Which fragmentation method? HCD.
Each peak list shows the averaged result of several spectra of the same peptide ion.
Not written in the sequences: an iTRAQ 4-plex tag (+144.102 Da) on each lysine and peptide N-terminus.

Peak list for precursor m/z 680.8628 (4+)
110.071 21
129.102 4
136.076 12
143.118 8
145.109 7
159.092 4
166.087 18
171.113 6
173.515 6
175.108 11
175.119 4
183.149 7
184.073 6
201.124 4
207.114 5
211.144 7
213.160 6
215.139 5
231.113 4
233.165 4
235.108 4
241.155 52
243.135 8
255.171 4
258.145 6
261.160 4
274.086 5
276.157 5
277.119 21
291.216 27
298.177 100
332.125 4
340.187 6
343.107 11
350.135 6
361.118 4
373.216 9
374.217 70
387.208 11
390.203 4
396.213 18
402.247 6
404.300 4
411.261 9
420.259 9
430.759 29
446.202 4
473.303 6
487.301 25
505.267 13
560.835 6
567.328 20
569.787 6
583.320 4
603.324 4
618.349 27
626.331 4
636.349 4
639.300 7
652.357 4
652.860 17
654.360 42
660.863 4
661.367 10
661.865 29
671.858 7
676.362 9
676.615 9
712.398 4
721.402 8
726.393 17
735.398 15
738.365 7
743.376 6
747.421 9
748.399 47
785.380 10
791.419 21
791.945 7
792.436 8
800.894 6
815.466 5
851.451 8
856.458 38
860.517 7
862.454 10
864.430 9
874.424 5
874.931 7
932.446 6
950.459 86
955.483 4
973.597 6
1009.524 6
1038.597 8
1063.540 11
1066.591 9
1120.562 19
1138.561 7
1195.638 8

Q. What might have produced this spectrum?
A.
* TNKDILFDSFIEFAHSFEK (confidence 0.99)

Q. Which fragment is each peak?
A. y1 291.216 | y2 420.259 | y3 567.328 | y4 654.360 | y5 791.419 | y5^2 396.213 | y6 862.454 | y7 1009.524 | y7^2 505.267 | y8 1138.561 | y8^2 569.787 | y9^2 626.331 | y11^2 743.376 | y12^2 800.894 | y13^2 874.424 | b4 747.421 | b4^2 374.217 | b5 860.517 | b5^2 430.759 | b6 973.597 | b6^2 487.301 | b7^2 560.835 | b8^2 618.349 | b9^2 661.865 | b10^2 735.398 | b11^2 791.945 | b12^2 856.458 | y2-18 402.247 | y4-18 636.349 | y5-18^2 387.208 | y8-18 1120.562 | b9-18^2 652.860 | b10-18^2 726.393 | prec-18^4 676.362 | prec-17^4 676.615 | internal-SF-28 207.114 | internal-IE-28 215.139 | internal-LF-28 233.165 | internal-SF 235.108 | internal-IE 243.135 | internal-LF 261.160 | internal-EF 277.119 | internal-FDS-18 332.125 | internal-FDS 350.135 | internal-FIE 390.203 | immonium H 110.071 | tag ion 145.109 | b11^2 iso1 792.436 | y13^2 iso1 874.931